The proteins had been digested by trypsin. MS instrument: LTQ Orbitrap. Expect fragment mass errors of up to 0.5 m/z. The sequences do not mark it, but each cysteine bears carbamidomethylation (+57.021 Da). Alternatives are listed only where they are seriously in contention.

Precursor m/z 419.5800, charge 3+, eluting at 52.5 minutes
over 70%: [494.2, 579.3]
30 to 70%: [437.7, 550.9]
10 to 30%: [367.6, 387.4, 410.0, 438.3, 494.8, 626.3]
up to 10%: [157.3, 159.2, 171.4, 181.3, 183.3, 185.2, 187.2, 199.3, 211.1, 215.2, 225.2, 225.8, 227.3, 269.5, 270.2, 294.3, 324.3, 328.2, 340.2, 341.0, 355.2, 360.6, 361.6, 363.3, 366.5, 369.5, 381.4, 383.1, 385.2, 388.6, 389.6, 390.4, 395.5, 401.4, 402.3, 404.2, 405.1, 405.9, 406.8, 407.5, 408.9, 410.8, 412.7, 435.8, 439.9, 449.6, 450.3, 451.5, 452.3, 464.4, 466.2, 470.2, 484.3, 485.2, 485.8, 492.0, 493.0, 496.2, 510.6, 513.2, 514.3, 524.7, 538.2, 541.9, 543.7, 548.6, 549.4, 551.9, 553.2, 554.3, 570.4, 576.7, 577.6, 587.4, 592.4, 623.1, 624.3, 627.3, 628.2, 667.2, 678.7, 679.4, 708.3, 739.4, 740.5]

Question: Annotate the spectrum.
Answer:
- y4+, 450.3
- y5+ +H, 587.4
- y5++, 294.3
- y6++ +W, 387.4
- y7++ +T, 437.7
- y8++ +I, 494.2
- y9++ +I, 550.9
- y9+++, 367.6
- y10++ +G, 579.3
- b3+ +VGI, 270.2
- b4+ +I, 383.1
- b5+ +T, 484.3
- y4+ isotope, 451.5

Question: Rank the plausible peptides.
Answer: VGIITWHPTAR[Label:13C(6)]
How sure: confident